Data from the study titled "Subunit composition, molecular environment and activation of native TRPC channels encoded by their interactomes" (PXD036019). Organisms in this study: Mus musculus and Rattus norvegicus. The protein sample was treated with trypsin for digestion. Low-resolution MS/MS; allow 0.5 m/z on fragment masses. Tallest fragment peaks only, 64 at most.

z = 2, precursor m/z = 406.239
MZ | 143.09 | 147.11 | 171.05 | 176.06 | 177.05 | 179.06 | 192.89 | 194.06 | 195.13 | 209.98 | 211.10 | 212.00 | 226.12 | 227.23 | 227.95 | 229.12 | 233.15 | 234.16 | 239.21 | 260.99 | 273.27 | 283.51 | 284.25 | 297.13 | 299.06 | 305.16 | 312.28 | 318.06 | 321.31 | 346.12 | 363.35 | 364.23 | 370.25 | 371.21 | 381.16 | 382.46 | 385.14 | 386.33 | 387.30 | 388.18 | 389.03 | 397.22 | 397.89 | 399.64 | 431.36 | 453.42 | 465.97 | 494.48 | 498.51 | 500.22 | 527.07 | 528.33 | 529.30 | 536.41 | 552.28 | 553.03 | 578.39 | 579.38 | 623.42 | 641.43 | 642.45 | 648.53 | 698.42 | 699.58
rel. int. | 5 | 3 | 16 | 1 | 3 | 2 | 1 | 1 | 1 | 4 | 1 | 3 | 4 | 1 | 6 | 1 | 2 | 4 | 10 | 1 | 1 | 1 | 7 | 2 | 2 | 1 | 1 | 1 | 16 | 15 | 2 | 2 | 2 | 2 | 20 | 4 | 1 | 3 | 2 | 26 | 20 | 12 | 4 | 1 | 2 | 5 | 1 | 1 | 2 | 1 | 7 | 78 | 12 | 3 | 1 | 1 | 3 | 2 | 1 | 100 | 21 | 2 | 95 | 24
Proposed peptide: LGLFFSK
Posterior probability: 99%
Modifications: none
Calculated monoisotopic mass: 810.4640 Da
Bond coverage: 6 of 6
Protein match: Short transient receptor potential channel 5 (Trpc5, Q9QX29)
Protein positions: 846-852
Neutral mass: 810.463 Da
Marked peaks:
143.09  a2
147.11  y1
171.05  b2
234.16  y2
284.25  b3
321.31  y5++
381.16  y3
397.22  prec-H2O++
528.33  y4
529.30  y4 isotope
578.39  b5
641.43  y5
642.45  y5 isotope
698.42  y6
699.58  y6 isotope